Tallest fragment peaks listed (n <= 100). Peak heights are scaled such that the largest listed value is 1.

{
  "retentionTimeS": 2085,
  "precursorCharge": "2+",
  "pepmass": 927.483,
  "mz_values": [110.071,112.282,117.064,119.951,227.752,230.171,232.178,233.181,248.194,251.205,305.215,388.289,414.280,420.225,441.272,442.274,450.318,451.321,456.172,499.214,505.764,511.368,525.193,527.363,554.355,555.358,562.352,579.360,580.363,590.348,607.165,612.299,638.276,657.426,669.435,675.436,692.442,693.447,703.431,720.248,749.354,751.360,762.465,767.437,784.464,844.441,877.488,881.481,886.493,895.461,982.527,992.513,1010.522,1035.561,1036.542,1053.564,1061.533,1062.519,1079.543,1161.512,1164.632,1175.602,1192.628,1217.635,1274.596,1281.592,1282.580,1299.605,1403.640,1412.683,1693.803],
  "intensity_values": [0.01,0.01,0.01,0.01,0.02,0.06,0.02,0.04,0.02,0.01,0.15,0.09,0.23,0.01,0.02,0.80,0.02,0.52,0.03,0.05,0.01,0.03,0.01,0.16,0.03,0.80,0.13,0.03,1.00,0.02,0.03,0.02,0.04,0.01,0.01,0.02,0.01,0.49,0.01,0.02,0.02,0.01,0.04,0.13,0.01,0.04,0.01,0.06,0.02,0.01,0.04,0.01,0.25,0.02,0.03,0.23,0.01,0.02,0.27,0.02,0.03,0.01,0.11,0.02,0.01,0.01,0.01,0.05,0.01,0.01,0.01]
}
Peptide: [TMTpro]-HLPDNEC[Trioxidation]IEK[TMTpro]
Reliability: 90%
Elemental formula: C66[13C]14H130N16[15N]4O27S
Monoisotopic mass: 1852.9486 Da
Cleavages seen: 8 of 9
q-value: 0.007
Protein: Arginine--tRNA ligase, cytoplasmic (RARS1, P54136)
Taxon: Homo sapiens
Precursor neutral mass: 1852.951 Da
Order taken from the database: P3-D4
Fragment matches: Imm-H 110.07, tag ion 305.22, a1 414.28, b1 442.27, y1 451.32, internal PDNE 456.17, b6(2+) 505.76, a2 527.36, b2 555.36, y2-H2O 562.35, y2 580.36, internal PDNEC[Trioxidation] 607.17, y3-H2O 675.44, y3 693.45, internal PDNEC[Trioxidation]I 720.25, b4 767.44, y4 844.44, b5 881.48, a6 982.53, b6-H2O 992.51, b6 1010.52, b7 1161.51, b8 1274.60, y8-H2O 1281.59, y8-NH3 1282.58, y8 1299.61, b9 1403.64, y9 1412.68

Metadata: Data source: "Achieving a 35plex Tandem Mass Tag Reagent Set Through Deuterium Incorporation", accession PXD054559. The origin of the sample is Homo sapiens. The sample: material: cells. The protease here was trypsin. Method used for fragmentation: HCD.